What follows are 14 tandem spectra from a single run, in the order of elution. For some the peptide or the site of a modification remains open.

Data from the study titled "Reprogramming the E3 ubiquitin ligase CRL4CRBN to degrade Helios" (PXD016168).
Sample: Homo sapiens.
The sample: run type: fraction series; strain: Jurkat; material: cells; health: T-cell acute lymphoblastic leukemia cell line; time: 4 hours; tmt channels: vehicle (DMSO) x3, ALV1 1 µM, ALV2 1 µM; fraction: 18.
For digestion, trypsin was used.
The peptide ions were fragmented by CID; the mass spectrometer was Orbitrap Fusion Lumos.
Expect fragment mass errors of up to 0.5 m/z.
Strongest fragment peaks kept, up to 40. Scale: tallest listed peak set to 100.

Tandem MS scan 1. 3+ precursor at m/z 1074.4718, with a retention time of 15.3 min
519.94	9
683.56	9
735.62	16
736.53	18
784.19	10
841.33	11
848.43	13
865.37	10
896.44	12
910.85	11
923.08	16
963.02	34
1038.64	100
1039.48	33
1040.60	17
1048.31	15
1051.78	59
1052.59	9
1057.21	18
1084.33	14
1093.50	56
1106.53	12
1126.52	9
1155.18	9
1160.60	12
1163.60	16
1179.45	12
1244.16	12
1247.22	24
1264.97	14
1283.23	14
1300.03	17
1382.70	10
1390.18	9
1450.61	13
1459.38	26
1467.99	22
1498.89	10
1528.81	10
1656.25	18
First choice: [TMT6plex]-QSSYSQQPYNNQGQQQNM[Oxidation]ESSGSQ[Deamidated]GGR
Conf.: 40%
Other possibilities: [TMT6plex]-QSSYSQQPYNNQGQQQN[Deamidated]M[Oxidation]ESSGSQGGR, probability 30%
Same sequence; the site is what is uncertain.
Marked peaks (first sequence): 519.94 b7²⁺, 736.53 y8, 784.19 y15²⁺, 848.43 y16²⁺ or y9-NH3, 865.37 y9, 896.44 y17-H2O²⁺, 1038.64 b7, 1039.48 b7 M+1, 1048.31 b16²⁺, 1126.52 y11, 1179.45 b18²⁺, 1382.70 y13

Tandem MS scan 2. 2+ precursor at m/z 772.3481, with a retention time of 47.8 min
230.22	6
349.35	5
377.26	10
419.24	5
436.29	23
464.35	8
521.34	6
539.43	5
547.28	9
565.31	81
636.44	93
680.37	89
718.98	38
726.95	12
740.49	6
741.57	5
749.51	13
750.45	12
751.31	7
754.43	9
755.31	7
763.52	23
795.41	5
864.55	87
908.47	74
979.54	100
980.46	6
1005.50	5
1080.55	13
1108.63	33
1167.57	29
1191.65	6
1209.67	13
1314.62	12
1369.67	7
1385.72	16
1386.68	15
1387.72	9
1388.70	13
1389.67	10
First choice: [TMT6plex]-FSGDLDDQ[Deamidated]TC[Carbamidomethyl]R
Conf.: 99%
Marked peaks: 349.35 a1, 377.26 b1, 419.24 y3-NH3, 436.29 y3, 464.35 b2, 521.34 b3, 547.28 y4-H2O, 565.31 y4, 636.44 b4, 680.37 y5, 749.51 b5, 763.52 precursor-H2O²⁺, 795.41 y6, 864.55 b6, 908.47 y7, 979.54 b7, 980.46 b7 M+1, 1005.50 y8-H2O, 1080.55 y9, 1108.63 b8, 1167.57 y10, 1191.65 b9-H2O, 1209.67 b9, 1369.67 b10

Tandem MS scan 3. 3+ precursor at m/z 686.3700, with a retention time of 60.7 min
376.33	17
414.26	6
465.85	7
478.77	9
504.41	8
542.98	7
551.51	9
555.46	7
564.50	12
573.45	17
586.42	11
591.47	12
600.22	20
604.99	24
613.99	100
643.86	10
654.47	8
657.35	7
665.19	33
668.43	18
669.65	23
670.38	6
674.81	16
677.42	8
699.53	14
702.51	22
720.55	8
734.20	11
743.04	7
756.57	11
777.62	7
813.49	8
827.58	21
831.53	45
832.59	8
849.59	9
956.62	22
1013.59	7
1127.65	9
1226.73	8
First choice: [TMT6plex]-VEQLGAEGNVEES[Dehydrated]QK[TMT6plex]
Conf.: 55%
Other possibilities: [TMT6plex]-VEQLGAEGNVE[Dehydrated]ESQK[TMT6plex], probability 25%; [TMT6plex]-VEQLGAEGNVEE[Dehydrated]SQK[TMT6plex], probability 5%
Same sequence; the site is what is uncertain.
Marked peaks (first sequence): 376.33 y1, 414.26 b6²⁺, 465.85 y6²⁺, 478.77 b7²⁺, 504.41 y2, 551.51 y8²⁺, 564.50 b9²⁺, 573.45 y3, 586.42 b3, 604.99 b10-H2O²⁺, 613.99 b10²⁺, 669.65 b11-H2O²⁺, 699.53 b4, 702.51 y4, 734.20 b12-H2O²⁺, 743.04 b12²⁺, 756.57 b5, 777.62 b13²⁺, 813.49 y5-H2O, 827.58 b6, 831.53 y5, 832.59 y5 M+1, 956.62 b7, 1013.59 b8, 1127.65 b9, 1226.73 b10

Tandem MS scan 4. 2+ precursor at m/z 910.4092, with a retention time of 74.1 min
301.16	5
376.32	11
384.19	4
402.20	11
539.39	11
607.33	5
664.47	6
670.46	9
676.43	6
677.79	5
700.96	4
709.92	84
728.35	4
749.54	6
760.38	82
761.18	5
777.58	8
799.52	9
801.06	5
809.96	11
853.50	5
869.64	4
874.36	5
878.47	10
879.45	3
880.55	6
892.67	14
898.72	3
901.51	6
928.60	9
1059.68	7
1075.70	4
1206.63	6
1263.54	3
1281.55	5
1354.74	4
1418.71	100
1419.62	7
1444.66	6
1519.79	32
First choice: NSVTPDMM[Oxidation]EEMYK[TMT6plex]
Conf.: 50%
Other possibilities: NSVTPDM[Oxidation]MEEMYK[TMT6plex], probability 50%
Same sequence; the site is what is uncertain.
Marked peaks (first sequence): 301.16 b3, 376.32 y1, 384.19 b4-H2O, 402.20 b4, 539.39 y2, 670.46 y3, 700.96 y9-H2O²⁺, 709.92 y9²⁺, 728.35 b7-NH3, 760.38 y10²⁺, 799.52 y4, 801.06 y11-H2O²⁺, 809.96 y11²⁺, 853.50 y12²⁺, 874.36 b8-H2O, 901.51 precursor-H2O²⁺, 928.60 y5, 1075.70 y6, 1206.63 y7, 1263.54 b11-H2O, 1281.55 b11, 1418.71 y9, 1419.62 y9 M+1, 1444.66 b12, 1519.79 y10

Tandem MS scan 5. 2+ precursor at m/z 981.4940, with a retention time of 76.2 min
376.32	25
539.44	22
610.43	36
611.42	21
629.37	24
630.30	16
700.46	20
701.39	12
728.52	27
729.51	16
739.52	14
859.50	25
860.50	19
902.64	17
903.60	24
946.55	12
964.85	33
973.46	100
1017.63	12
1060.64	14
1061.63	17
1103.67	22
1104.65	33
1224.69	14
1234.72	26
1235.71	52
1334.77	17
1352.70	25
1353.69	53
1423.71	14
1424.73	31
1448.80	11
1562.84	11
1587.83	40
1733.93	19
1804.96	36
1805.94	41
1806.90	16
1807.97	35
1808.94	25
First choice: [TMT6plex]-GNNNVMSNYEAYK[TMT6plex]
Conf.: 99%
Marked peaks: 376.32 y1, 539.44 y2, 610.43 y3, 629.37 b4, 700.46 a5, 728.52 b5, 729.51 b5 M+1, 739.52 y4, 859.50 b6, 902.64 y5, 946.55 b7, 973.46 precursor-NH3²⁺, 1060.64 b8, 1103.67 y7, 1234.72 y8, 1334.77 b10-H2O, 1352.70 b10, 1423.71 b11

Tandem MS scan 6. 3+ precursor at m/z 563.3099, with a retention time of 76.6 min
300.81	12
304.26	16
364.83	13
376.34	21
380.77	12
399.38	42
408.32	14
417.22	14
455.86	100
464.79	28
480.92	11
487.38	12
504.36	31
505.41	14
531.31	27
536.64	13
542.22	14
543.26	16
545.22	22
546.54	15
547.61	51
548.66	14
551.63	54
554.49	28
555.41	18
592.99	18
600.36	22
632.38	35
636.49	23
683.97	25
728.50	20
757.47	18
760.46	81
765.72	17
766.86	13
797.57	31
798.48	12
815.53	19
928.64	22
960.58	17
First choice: [TMT6plex]-Q[Deamidated]QIQSIQQSIER
Conf.: 55%
Other possibilities: [TMT6plex]-QQ[Deamidated]IQSIQQSIER, probability 40%
Same sequence; the site is what is uncertain.
Marked peaks (first sequence): 304.26 y2, 380.77 y6²⁺, 417.22 y3, 455.86 b6-H2O²⁺, 464.79 b6²⁺, 480.92 y8²⁺, 487.38 b2, 504.36 y4, 600.36 b3, 632.38 y5, 636.49 b9²⁺, 683.97 b10-H2O²⁺, 728.50 b4, 757.47 b11²⁺, 760.46 y6, 797.57 b5-H2O, 815.53 b5, 928.64 b6, 960.58 y8

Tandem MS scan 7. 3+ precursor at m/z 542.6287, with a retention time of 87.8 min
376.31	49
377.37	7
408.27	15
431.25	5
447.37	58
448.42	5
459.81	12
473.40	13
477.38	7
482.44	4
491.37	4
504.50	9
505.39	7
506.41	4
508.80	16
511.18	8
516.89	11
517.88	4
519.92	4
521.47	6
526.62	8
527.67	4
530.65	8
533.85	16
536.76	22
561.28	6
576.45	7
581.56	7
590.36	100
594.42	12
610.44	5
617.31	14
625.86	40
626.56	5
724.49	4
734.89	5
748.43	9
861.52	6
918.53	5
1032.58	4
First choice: [TMT6plex]-GC[Carbamidomethyl]TAT[Formyl]LGNFAK[TMT6plex]
Conf.: 45%
Other possibilities: [TMT6plex]-GC[Carbamidomethyl]T[Formyl]ATLGNFAK[TMT6plex], probability 35%
Same sequence; the site is what is uncertain.
Marked peaks (first sequence): 376.31 y1, 377.37 y1 M+1, 447.37 y2, 448.42 y2 M+1, 459.81 b7²⁺, 504.50 y7²⁺, 516.89 b8²⁺, 536.76 precursor-H2O³⁺, 576.45 y3-H2O, 590.36 y9²⁺ or b9²⁺, 594.42 y3, 625.86 b10²⁺, 748.43 b5, 861.52 b6, 918.53 b7, 1032.58 b8

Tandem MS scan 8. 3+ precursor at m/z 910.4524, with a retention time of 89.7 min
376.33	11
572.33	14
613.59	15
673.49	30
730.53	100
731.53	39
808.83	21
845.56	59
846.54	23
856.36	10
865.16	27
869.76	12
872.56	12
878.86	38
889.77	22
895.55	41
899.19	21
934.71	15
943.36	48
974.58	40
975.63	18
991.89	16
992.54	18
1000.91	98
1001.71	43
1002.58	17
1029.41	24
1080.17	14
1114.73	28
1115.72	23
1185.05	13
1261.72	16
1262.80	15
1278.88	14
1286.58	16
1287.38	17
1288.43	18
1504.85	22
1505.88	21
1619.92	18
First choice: [TMT6plex]-DQVTAQEIFQDNHEDGPT[Formyl]AK[TMT6plex]
Conf.: 85%
Marked peaks: 376.33 y1, 572.33 b3, 613.59 y9²⁺, 673.49 y4 or b4, 730.53 y5, 731.53 y5 M+1, 808.83 y12²⁺, 845.56 y6, 846.54 y6 M+1, 865.16 y13²⁺, 869.76 b13-H2O²⁺, 872.56 b6, 878.86 b13²⁺, 943.36 b14²⁺, 974.58 y7, 975.63 y7 M+1, 1000.91 b15²⁺, 1029.41 y16²⁺ or b16²⁺, 1114.73 b8, 1115.72 b8 M+1, 1261.72 b9, 1262.80 b9 M+1, 1504.85 b11, 1505.88 b11 M+1

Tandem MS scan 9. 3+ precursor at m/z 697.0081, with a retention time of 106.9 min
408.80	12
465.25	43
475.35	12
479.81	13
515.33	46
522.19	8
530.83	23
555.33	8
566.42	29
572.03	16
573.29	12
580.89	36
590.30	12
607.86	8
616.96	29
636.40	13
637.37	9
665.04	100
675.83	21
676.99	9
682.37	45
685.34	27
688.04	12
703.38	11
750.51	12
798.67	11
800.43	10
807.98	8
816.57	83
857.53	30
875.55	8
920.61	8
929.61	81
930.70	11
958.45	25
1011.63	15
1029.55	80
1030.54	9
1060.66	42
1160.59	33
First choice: [TMT6plex]-EITENLMAT[Dehydrated]GDLDQDGR
Conf.: 40%
Other possibilities: [TMT6plex]-EITENLMATGD[Dehydrated]LDQDGR, probability 30%; [TMT6plex]-EITENLMATGDLD[Dehydrated]QDGR, probability 10%
Same sequence; the site is what is uncertain.
Marked peaks (first sequence): 408.80 b5²⁺, 475.35 y4, 479.81 y9²⁺, 515.33 y10²⁺, 555.33 b3-H2O, 566.42 b8²⁺, 573.29 y5-NH3 or b3, 580.89 y11²⁺, 590.30 y5, 607.86 b9²⁺, 636.40 b10²⁺, 703.38 y6, 800.43 y7-H2O or y15-H2O²⁺, 807.98 b13²⁺, 816.57 b5, 875.55 y8, 920.61 b15-H2O²⁺, 929.61 b6 or b15²⁺, 958.45 y9, 1029.55 y10, 1030.54 y10 M+1, 1060.66 b7, 1160.59 y11

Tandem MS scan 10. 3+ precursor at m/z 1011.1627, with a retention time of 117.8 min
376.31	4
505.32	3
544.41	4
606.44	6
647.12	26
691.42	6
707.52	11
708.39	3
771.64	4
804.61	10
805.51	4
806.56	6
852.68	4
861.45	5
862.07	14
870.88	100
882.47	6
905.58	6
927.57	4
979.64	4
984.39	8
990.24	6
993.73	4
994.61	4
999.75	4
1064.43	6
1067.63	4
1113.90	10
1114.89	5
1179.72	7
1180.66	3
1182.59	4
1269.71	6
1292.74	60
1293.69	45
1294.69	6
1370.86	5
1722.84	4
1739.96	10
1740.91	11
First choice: [TMT6plex]-NAEFLTC[Carbamidomethyl]NIPTSNASN[Deamidated]NM[Oxidation]VTTEK[TMT6plex]
Conf.: 80%
Other possibilities: [TMT6plex]-NAEFLTC[Carbamidomethyl]NIPTSNASNN[Deamidated]M[Oxidation]VTTEK[TMT6plex], probability 10%; [TMT6plex]-NAEFLTC[Carbamidomethyl]NIPTSN[Deamidated]ASNNM[Oxidation]VTTEK[TMT6plex], probability 10%
Same sequence; the site is what is uncertain.
Marked peaks (first sequence): 376.31 y1, 505.32 y2, 544.41 b3, 606.44 y3, 647.12 b9²⁺, 691.42 b4, 707.52 y4, 708.39 y4 M+1, 771.64 y12²⁺, 804.61 b5, 805.51 b5 M+1, 806.56 y5, 861.45 y14-H2O²⁺, 870.88 y14²⁺, 905.58 b6, 1067.63 y7, 1113.90 b18²⁺, 1179.72 b8, 1180.66 b8 M+1, 1182.59 y8, 1269.71 y9, 1292.74 b9, 1293.69 b9 M+1, 1722.84 y14-NH3, 1739.96 y14, 1740.91 y14 M+1

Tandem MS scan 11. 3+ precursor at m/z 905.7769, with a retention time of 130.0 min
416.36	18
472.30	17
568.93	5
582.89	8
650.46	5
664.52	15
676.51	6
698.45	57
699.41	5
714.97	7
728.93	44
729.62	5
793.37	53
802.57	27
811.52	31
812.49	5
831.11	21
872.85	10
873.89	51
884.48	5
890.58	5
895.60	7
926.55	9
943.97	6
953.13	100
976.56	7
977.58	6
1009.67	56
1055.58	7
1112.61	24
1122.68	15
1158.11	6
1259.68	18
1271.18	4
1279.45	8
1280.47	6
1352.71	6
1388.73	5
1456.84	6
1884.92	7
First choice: [TMT6plex]-K[TMT6plex]EDGT[Formyl]FYEFGEDIPEAPER
Conf.: 85%
Marked peaks: 416.36 b3²⁺, 472.30 y4, 582.89 b6²⁺, 664.52 b7²⁺, 698.45 y6, 699.41 y6 M+1, 728.93 b8²⁺, 802.57 b9²⁺, 811.52 y7, 812.49 y7 M+1, 831.11 b10²⁺, 895.60 b11²⁺, 926.55 y8, 943.97 b12-H2O²⁺, 953.13 b12²⁺, 1009.67 b13²⁺, 1055.58 y9, 1112.61 y10, 1122.68 b15²⁺, 1158.11 b16²⁺, 1259.68 y11, 1271.18 b18²⁺, 1388.73 y12, 1456.84 b8, 1884.92 y16

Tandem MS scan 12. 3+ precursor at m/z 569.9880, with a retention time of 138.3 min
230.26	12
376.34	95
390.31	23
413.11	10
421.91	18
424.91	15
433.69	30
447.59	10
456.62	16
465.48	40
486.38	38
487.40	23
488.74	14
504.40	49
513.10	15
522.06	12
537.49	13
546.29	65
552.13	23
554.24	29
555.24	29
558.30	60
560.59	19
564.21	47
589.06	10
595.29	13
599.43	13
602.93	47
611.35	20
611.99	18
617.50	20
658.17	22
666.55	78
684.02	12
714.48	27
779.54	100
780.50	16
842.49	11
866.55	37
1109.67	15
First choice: [TMT6plex]-SFMALSQD[Dehydrated]IQK[TMT6plex]
Conf.: 85%
Marked peaks: 376.34 y1, 390.31 b5²⁺, 421.91 y5²⁺, 424.91 b6-H2O²⁺, 433.69 b6²⁺, 465.48 y6²⁺, 486.38 y2-H2O, 488.74 b7-H2O²⁺, 504.40 y2, 513.10 y7-H2O²⁺, 522.06 y7²⁺, 537.49 b8-H2O²⁺, 546.29 b8²⁺, 564.21 precursor-H2O³⁺, 595.29 b3, 599.43 y3-H2O, 602.93 b9²⁺, 617.50 y3, 658.17 b10-H2O²⁺, 666.55 b4, 714.48 y4, 779.54 b5, 780.50 b5 M+1, 842.49 y5, 866.55 b6

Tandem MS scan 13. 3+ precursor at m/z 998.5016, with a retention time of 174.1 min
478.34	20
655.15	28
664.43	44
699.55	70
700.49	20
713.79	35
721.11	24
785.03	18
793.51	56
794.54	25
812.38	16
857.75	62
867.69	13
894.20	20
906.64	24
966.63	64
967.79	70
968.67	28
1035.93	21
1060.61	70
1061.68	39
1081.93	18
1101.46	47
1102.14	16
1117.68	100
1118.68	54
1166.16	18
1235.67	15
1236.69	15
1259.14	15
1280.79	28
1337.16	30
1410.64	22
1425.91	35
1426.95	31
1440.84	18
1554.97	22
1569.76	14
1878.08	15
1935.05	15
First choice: [TMT6plex]-LQVEPAVDTSGVQC[Carbamidomethyl]YGPGIEGQ[Deamidated]GVFR
Conf.: 95%
Marked peaks: 478.34 y4, 664.43 y6, 699.55 b4, 700.49 b4 M+1, 713.79 b12²⁺, 721.11 y13²⁺, 785.03 y14²⁺, 793.51 y7, 794.54 y7 M+1, 857.75 b14²⁺, 867.69 b6, 906.64 y8 or y17²⁺, 966.63 b7, 967.79 b16²⁺, 1060.61 y10, 1061.68 y10 M+1, 1101.46 b19²⁺, 1117.68 y11, 1118.68 y11 M+1, 1280.79 y12, 1410.64 b25²⁺, 1425.91 b12, 1426.95 b12 M+1, 1440.84 y13

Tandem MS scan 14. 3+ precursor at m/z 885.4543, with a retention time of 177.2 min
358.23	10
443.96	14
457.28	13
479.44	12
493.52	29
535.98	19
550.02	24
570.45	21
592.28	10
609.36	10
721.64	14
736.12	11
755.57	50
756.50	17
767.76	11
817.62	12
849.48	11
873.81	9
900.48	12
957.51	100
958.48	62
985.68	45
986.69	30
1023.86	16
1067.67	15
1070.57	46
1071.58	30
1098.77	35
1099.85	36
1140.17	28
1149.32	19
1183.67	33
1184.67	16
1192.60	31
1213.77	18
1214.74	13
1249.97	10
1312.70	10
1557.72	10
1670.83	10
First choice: [TMT6plex]-QVLGQMVIDEELLGD[Dehydrated]GHSYSPR
Conf.: 75%
Other possibilities: [TMT6plex]-QVLGQMVIDEELLGDGHS[Dehydrated]YSPR, probability 5%; [TMT6plex]-QVLGQMVIDEELLGDGHSYS[Dehydrated]PR, probability 5%
Same sequence; the site is what is uncertain.
Marked peaks (first sequence): 358.23 b1, 443.96 b6²⁺, 457.28 b2, 479.44 y9²⁺, 493.52 b7²⁺, 535.98 y10²⁺, 550.02 b8²⁺, 570.45 b3, 592.28 y11²⁺ or y5-NH3, 609.36 y5, 721.64 y13²⁺, 755.57 b5, 756.50 b5 M+1, 849.48 b13²⁺, 900.48 y8, 957.51 y9, 958.48 y9 M+1, 985.68 b7, 986.69 b7 M+1, 1023.86 b17²⁺, 1070.57 y10, 1071.58 y10 M+1, 1098.77 b8, 1099.85 y20²⁺, 1149.32 y21²⁺, 1183.67 y11, 1184.67 y11 M+1, 1213.77 b9, 1214.74 b9 M+1, 1312.70 y12